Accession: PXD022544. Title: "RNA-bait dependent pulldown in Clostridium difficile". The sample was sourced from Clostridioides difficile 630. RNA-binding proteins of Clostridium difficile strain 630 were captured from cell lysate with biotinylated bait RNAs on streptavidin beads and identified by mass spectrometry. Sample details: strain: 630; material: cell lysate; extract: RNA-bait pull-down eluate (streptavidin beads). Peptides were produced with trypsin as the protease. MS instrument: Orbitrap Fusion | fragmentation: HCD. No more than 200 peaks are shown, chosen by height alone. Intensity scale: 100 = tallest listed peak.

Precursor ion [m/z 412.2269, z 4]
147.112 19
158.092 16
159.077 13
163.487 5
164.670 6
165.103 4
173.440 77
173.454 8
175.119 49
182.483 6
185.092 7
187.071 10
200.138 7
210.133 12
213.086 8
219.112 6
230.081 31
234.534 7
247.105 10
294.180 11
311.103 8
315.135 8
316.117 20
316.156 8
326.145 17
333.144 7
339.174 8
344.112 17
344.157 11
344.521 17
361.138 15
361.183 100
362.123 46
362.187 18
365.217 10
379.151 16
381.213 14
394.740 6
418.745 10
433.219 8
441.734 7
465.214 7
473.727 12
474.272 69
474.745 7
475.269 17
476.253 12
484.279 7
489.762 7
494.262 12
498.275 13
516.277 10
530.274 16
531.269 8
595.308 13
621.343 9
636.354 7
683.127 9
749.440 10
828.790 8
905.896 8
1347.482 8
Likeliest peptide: YM(+15.99)KKQHNLLIGER
Confidence in the match: 99%
Molecular formula: C72H120N22O20S | Calculated monoisotopic mass: 1644.8770 Da | Intensity explained: 35% | Bond coverage: 6 of 12 | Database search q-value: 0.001 | Protein match: Cell shape-determining protein MreB (mreB1, Q18CM0)
Ions assigned: 361.183 y3; 474.272 y4; 175.119 y1; 362.187 y3 13C; 158.092 y1-NH3; 530.274 b8^2; 473.727 b7^2; 294.180 y5^2; 344.157 y3-NH3; 339.174 b5-H2O^2; 316.156 b7^3; 311.103 b2; 465.214 b7-NH3^2